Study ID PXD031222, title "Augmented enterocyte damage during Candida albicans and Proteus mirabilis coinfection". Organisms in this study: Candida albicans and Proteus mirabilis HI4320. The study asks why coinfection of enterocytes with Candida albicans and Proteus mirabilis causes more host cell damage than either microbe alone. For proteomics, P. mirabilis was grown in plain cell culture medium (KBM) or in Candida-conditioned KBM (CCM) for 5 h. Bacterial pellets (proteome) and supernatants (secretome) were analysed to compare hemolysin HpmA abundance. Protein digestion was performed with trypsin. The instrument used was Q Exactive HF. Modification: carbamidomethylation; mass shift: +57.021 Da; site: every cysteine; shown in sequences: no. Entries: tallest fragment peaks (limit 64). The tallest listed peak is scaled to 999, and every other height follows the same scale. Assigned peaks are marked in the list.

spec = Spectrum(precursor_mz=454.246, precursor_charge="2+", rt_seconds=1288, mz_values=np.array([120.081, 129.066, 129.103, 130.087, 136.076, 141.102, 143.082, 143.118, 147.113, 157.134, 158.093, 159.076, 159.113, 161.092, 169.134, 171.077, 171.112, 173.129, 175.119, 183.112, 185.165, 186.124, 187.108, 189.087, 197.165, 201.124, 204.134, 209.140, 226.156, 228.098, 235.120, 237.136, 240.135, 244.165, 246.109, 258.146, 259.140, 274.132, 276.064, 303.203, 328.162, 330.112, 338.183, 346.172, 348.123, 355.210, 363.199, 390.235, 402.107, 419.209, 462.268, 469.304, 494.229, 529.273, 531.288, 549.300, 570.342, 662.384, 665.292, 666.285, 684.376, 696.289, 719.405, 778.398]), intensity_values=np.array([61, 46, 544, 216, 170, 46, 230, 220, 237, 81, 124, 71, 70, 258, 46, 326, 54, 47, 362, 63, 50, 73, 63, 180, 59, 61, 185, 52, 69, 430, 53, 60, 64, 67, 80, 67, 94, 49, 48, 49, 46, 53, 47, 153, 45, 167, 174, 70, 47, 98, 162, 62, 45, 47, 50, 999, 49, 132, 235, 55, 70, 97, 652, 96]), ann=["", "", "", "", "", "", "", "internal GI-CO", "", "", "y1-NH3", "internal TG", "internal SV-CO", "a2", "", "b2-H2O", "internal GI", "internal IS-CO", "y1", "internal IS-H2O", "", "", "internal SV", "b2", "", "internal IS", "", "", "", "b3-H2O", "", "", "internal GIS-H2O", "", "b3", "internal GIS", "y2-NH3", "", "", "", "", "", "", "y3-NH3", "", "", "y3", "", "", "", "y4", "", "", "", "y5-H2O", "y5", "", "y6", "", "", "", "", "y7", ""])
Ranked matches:
  STGISVSTR - 99%
Modified residues: none
Formula: C36H66N12O15
Calculated monoisotopic mass: 906.4771 Da
Matched intensity: 56%
Backbone bonds with an ion: 6 of 8
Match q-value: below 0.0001
Source protein: Metalloprotease PmbA (tldE, B4EX41)
Residues: 44-52
Species: Proteus mirabilis